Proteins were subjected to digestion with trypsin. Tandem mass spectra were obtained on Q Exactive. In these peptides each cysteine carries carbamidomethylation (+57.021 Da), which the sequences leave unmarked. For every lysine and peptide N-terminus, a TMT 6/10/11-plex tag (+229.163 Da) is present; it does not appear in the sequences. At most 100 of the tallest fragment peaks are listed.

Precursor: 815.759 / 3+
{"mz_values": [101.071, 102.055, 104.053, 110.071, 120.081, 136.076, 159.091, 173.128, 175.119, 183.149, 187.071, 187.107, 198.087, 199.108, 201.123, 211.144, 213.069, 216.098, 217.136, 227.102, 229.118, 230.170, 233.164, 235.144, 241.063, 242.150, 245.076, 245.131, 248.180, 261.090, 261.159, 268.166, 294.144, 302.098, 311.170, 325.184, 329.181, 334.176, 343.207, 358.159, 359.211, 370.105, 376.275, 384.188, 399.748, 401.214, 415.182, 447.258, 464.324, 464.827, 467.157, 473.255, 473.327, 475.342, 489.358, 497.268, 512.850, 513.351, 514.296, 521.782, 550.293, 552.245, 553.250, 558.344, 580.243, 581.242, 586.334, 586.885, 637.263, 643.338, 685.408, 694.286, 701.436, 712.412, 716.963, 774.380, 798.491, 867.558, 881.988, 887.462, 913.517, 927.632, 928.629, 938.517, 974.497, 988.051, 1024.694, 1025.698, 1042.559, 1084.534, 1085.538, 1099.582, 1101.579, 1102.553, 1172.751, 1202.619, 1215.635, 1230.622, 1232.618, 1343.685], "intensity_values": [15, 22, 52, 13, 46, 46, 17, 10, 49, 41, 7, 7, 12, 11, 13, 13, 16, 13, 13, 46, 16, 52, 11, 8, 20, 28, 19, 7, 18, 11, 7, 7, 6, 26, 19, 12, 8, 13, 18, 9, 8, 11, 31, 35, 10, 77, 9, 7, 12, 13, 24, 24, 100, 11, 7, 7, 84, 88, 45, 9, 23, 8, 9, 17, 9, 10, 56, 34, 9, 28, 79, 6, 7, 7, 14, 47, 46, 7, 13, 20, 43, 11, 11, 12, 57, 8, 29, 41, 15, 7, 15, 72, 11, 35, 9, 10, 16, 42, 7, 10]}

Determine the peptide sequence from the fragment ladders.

Precursor (3+) at m/z 815.759: neutral mass 2444.255 Da.

y ladder, read from the C-terminal end, beginning with water plus a proton (19.018):
y1 175.119: +156.101 = R
y3 401.214: +226.095 = maybe E + P; order not shown
y4 514.296: +113.082 = L/I
y5 643.338: +129.042 = E
y6 774.380: +131.042 = M
y7 887.462: +113.082 = L/I
y8 974.497: +87.035 = S
y9 1102.553: +128.056 = Q
y10 1215.635: +113.082 = L/I
End of the y ladder to MH+: 1229.63 = an unread stretch

Reading from the N-terminal end, the b series starts at a proton (1.007):
b1 359.211: +358.204 = E with the terminal +229.16
b2 473.255: +114.044 = N
b3 586.334: +113.079 = L/I
b4 685.408: +99.074 = V
b5 798.491: +113.083 = L/I
b6 913.517: +115.026 = D
b7 1042.559: +129.042 = E
b8 1099.582: +57.023 = G
b9 1230.622: +131.040 = M

What the steps support is ENLVLDEGMLQSLMEL<gap 226.095>R; they leave the rest open. I and L are not distinguished.

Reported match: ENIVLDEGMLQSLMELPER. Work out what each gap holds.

226.095: PE, 226.095 by calculation
Peptide mass: 2444.249 Da (calculated).

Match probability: 99%
Explained peaks: 101.07: imm Q; 102.06: imm E; 104.05: imm M; 175.12: y1+; 230.17: tag ion; 302.10: internal-DEG; 311.17: internal-LQS-H2O; 329.18: internal-LQS; 358.16: internal-LDE; 359.21: b1+; 384.19: y3-NH3+; 401.21: y3+; 415.18: internal-LDEG; 473.26: b2+; 497.27: y4-NH3+; 514.30: y4+; 558.34: a3+; 586.33: b3+; 643.34: y5+; 685.41: b4+; 774.38: y6+; 798.49: b5+; 887.46: y7+; 913.52: b6+; 974.50: y8+; 1042.56: b7+; 1084.53: y9-H2O+; 1099.58: b8+; 1102.55: y9+; 1202.62: a9+; 1215.64: y10+; 1230.62: b9+